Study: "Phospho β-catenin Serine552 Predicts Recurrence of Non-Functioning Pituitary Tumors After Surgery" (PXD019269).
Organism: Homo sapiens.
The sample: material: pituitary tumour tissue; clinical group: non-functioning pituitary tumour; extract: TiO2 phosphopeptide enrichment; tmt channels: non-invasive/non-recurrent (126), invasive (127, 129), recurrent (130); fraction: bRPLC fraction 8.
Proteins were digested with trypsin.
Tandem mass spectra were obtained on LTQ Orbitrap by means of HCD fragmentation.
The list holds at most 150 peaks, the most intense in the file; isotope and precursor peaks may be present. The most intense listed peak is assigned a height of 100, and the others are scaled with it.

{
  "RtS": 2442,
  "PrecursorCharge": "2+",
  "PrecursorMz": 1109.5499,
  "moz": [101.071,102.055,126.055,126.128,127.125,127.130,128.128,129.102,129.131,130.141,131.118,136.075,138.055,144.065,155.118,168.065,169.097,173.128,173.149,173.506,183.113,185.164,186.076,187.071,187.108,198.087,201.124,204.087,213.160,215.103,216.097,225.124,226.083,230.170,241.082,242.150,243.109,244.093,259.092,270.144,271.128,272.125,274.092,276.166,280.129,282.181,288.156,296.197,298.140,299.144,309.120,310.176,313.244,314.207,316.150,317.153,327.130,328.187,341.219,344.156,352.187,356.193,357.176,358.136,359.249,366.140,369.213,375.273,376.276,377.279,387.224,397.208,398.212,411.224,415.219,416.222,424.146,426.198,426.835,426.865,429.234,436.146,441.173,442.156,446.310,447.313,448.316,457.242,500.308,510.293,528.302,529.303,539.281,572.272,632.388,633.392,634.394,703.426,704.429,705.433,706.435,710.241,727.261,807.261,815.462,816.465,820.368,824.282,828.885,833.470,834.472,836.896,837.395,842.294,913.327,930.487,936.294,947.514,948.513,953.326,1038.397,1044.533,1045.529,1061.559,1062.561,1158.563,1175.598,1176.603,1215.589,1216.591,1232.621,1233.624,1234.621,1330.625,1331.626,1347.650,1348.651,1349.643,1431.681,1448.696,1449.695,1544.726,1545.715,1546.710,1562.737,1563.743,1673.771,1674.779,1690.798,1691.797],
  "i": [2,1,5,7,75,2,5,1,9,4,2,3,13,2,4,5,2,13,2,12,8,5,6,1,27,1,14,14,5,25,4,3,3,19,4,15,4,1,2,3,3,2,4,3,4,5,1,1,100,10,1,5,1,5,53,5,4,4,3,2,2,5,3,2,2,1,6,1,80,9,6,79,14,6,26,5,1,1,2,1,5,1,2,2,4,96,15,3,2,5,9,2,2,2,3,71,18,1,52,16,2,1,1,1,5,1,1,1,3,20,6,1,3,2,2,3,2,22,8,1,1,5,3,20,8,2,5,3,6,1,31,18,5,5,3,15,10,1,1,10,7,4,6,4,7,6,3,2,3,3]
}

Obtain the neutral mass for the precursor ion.
That works out to 2217.085 Da: (m/z − 1.00728) × 2.

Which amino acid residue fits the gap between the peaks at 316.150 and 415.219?
Gap: 99.069 | Match: valine (V) | Residue mass: 99.068

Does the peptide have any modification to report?
Yes, it bears a TMT 6/10/11-plex tag on K18.

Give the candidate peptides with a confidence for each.
DVTVLQNTDGNNNEAWAK[TMT6plex]
How sure: 0.99
Alternative assignments: nothing close

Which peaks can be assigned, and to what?
298.140,b3-H2O
447.313,y2
376.276,y1
397.208,b4-H2O
127.125,reporter ion
633.392,y3
316.150,b3
704.429,y4
1232.621,y9
187.108,a2
415.219,b4
215.103,b2
947.514,y6
1061.559,y7
833.470,y5
230.170,whole tag
634.394,y3 iso1
1233.624,y9 iso1
705.433,y4 iso1
448.316,y2 iso1
1347.650,y10
242.150,internal-LQ
201.124,internal-VT
398.212,b4-H2O iso1
173.128,internal-VT-CO
299.144,b3-H2O iso1
1448.696,y11
1348.651,y10 iso1
377.279,y1 iso1
528.302,b5
129.131,reporter ion
948.513,y6 iso1
1062.561,y7 iso1
183.113,internal-VT-H2O
1449.695,y11 iso1
1562.737,y12
126.128,reporter ion
1215.589,y9-NH3
1563.743,y12 iso1
834.472,y5 iso1
387.224,a4
1545.715,y12-NH3
128.128,reporter ion
317.153,b3 iso1
815.462,y5-H2O
416.222,b4 iso1
1330.625,y10-NH3
213.160,internal-VL
510.293,b5-H2O
314.207,internal-TVL
1175.598,y8
356.193,internal-LQN
1044.533,y7-NH3
1234.621,y9 iso2
185.164,internal-VL-CO
216.097,internal-NT
243.109,internal-QN
1546.710,y12-NH3 iso1
1544.726,y12-H2O
130.141,reporter ion
1045.529,y7-NH3 iso1
1691.797,y13 iso1
837.395,y13-NH3 2+
1331.626,y10-NH3 iso1
930.487,y6-NH3
1673.771,y13-NH3
226.083,internal-NE-H2O
341.219,internal-VLQ
1690.798,y13
1176.603,y8 iso1
457.242,internal-LQNT
127.130,reporter ion
529.303,b5 iso1
344.156,internal-QNT
1674.779,y13-NH3 iso1
706.435,y4 iso2
359.249,y1-NH3
358.136,internal-NNE
500.308,a5
1158.563,y8-NH3
101.071,immonium Q
296.197,internal-TVL-H2O
836.896,y13-H2O 2+
1216.591,y9-NH3 iso1
244.093,internal-NE
1349.643,y10 iso2
288.156,a3
102.055,immonium E
1431.681,y11-NH3
198.087,internal-NT-H2O
816.465,y5-H2O iso1

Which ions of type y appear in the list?
y1, y2, y3, y4, y5, y6, y7, y8, y9, y10, y11, y12 and y13.

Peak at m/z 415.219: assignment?
The peak at m/z 415.219 is assigned to b4, which represents the first 4 residues (DVTV), charge 1+.

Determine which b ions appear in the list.
b2, b3, b4 and b5.

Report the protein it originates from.
Lactotransferrin (LTF, P02788), residues 566 to 583.